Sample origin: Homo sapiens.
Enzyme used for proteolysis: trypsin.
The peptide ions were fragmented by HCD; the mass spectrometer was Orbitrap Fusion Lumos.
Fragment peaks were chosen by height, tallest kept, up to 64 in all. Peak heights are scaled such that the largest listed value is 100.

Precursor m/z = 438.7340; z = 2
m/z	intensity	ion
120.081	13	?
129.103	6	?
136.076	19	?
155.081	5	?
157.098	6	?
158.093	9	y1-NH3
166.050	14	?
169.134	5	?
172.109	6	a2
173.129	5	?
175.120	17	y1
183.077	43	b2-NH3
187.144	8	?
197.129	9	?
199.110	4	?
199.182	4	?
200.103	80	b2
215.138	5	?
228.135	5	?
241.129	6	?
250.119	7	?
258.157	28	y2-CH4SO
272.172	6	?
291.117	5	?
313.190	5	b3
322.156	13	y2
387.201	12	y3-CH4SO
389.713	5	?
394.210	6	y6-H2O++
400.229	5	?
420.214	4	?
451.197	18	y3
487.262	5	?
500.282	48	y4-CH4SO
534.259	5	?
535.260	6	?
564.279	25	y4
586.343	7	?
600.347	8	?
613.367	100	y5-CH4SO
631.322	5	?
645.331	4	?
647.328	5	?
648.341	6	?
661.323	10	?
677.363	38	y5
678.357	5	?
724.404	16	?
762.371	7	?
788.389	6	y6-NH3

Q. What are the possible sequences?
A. AQILEM(ox)R (secure, 98%)

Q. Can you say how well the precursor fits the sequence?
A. Calculated m/z: 438.7340; error: 0.0 ppm.

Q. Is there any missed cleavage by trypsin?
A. The peptide contains none.

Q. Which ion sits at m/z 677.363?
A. The peak at m/z 677.363 comes from y5, that is, the last 5 residues (ILEMR), charge 1+.

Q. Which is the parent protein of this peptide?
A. Serpin B12 (SERPINB12, Q96P63), residues 240 to 246; it is shared, with other genes numbering 1.